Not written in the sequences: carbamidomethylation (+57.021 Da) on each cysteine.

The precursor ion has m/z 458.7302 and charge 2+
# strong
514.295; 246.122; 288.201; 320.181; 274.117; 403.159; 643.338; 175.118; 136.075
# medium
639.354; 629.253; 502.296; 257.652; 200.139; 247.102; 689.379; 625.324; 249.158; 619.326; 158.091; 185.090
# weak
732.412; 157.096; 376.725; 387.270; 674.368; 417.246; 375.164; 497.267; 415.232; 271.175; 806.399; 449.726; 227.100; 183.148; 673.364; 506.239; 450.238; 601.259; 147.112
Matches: not identified
Observed mass: 915.446 Da

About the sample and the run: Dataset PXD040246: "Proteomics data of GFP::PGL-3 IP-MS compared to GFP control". Sample from Caenorhabditis elegans. Sample details: material: embryos; treatment: heat stress (26 °C); extract: GFP-Trap immunoprecipitation. Enzymatic digestion was performed using trypsin. Acquisition: HCD on Orbitrap Exploris 480.